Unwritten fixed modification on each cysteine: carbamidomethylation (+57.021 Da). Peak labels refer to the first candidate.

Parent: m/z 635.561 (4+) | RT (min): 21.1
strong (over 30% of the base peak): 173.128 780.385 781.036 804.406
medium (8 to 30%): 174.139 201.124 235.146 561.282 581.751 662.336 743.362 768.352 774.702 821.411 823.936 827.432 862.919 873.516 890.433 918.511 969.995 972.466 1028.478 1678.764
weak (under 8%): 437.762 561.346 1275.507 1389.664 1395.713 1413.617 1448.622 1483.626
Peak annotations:
y5+: 561.282
y6+: 662.336
y8+: 804.406
y15++: 823.936
y17++: 969.995
y21+++: 780.385
b2+: 201.124
a2+: 173.128
Assignment: SILGDDYESKTHEFIAATPSETK
Confidence: 90%
Calculated monoisotopic mass: 2538.2126 Da
Explained intensity: 49%
Bond coverage: 6 of 22
Measured neutral mass: 2538.215 Da
Order not fixed by the main ion series: S1-I2, L3-D6, Y7-E8, S9-I15, P19-K23

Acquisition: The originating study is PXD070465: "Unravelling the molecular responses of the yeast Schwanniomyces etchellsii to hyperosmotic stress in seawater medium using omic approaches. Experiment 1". Sample details: organism: Schwanniomyces etchellsii; strain: CECT 11406; material: yeast cells. The digestion used trypsin. The experiment used TripleTOF 6600+ as its mass spectrometer.